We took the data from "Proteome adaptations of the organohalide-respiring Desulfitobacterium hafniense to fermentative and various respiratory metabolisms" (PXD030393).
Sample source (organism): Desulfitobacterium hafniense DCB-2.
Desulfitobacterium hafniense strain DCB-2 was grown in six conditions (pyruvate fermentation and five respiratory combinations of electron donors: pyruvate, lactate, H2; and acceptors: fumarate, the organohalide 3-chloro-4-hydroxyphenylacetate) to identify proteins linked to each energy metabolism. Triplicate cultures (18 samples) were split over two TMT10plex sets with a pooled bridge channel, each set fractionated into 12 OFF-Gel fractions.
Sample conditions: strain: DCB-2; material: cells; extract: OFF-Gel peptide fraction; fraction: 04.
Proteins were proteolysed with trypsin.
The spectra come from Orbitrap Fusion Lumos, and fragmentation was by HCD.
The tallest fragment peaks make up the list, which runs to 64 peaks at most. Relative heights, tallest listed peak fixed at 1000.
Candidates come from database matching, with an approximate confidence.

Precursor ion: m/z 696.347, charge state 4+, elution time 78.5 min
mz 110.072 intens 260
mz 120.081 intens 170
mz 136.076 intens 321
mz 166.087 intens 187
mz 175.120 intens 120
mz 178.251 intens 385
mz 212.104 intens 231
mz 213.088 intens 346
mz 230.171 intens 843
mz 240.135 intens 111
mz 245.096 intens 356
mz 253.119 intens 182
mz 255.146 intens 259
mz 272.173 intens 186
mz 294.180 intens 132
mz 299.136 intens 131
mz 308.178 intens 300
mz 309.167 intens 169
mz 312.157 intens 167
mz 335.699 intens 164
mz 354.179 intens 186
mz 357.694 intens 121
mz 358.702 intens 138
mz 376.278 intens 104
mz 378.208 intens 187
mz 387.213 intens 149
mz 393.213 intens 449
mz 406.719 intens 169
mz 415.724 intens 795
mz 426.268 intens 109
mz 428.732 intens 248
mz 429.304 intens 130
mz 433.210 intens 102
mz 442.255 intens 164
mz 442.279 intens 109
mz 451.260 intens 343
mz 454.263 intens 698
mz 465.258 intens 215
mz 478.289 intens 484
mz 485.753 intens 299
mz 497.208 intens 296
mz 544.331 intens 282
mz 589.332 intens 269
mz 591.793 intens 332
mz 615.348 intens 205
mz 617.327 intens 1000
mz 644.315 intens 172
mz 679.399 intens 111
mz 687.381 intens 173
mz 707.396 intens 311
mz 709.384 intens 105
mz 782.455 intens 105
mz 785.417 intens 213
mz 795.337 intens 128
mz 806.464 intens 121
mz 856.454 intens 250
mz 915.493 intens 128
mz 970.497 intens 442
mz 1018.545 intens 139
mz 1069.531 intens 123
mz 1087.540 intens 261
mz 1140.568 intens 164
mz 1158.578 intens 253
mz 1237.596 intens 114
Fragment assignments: 166.087 -> y1 +F, 253.119 -> y2 +S, 497.208 -> y4 +PM[Oxidation], 795.337 -> y7 +PNS, 454.263 -> b2 +[TMT6plex]-SH, 617.327 -> b3 +Y, 309.167 -> b3++, 357.694 -> b4++ +P, 785.417 -> b5 +A, 393.213 -> b5++, 856.454 -> b6 +A, 428.732 -> b6++, 970.497 -> b7 +N, 485.753 -> b7++, 591.793 -> b9++ +PD, 433.210 -> y4-CH4SO, 426.268 -> a2, 589.332 -> a3, 240.135 -> internal-PAA, 299.136 -> internal-PNS, 312.157 -> internal-PDV, 354.179 -> internal-PAAN, 544.331 -> internal-DAK[TMT6plex], 707.396 -> internal-YDAK[TMT6plex], 110.072 -> imm. H, 120.081 -> imm. F, 136.076 -> imm. Y, 230.171 -> tag ion
Match: [TMT6plex]-SHYPAANPDVYDAK[TMT6plex]PNSPM[Oxidation]SF (very likely); or [TMT6plex]-SHYPAANPDVYDAK[TMT6plex]PNSP[Oxidation]MSF (long shot)
Modified residues: a TMT 6/10/11-plex tag on the N-terminus, a TMT 6/10/11-plex tag on K14 and oxidation on M19; Elemental formula: C119[13C]8H186N28[15N]2O38S; Taxon: Desulfitobacterium hafniense; Observed mass: 2781.359 Da